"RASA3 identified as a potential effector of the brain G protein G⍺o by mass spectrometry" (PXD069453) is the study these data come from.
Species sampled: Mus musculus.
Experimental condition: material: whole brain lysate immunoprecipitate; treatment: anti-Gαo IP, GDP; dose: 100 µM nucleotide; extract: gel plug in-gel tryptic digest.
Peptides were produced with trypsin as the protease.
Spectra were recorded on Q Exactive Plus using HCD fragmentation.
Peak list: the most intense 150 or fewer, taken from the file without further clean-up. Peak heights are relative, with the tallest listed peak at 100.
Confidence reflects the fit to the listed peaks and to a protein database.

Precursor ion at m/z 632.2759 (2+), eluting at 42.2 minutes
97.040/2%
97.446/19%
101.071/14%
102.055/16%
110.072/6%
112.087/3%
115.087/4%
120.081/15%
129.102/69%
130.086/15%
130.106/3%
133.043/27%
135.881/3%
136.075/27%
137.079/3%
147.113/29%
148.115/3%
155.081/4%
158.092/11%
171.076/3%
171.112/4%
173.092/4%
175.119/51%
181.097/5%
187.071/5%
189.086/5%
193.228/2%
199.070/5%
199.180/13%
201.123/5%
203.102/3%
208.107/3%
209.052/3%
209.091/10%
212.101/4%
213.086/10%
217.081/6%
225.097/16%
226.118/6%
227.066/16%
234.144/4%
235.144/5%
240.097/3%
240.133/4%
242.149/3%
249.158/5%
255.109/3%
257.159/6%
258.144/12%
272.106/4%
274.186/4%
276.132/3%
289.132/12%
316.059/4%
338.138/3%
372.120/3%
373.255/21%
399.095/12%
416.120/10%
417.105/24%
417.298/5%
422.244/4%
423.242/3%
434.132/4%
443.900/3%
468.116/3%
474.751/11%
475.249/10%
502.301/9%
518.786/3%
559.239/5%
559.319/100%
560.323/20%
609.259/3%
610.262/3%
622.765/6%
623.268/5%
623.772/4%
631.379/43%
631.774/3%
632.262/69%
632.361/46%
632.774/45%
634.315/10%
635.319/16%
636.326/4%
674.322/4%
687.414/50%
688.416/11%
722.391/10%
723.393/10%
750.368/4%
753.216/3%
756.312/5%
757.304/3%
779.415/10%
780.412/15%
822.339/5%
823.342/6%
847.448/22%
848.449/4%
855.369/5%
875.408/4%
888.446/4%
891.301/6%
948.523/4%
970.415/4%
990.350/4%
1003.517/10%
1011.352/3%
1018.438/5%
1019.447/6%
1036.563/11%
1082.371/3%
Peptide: C(pyrocam)GDTC(cam)KGEVVR, moderate
Observed mass: 1262.537 Da
Interpreted peaks: 102.055 imm(E) | 112.087 imm(R-NH3) | 133.043 imm(C(cam)) | 158.092 y1-NH3 | 175.119 y1 | 257.159 y2-NH3 | 274.186 y2 | 316.059 b3 | 373.255 y3 | 399.095 b4-H2O | 417.105 b4 | 434.132 int GDTC(cam) | 474.751 y8++ | 475.249 y8++ isotope | 502.301 y4 | 559.319 y5 | 560.323 y5 isotope | 687.414 y6 | 688.416 y6 isotope | 847.448 y7 | 848.449 y7 isotope | 891.301 b8 | 990.350 b9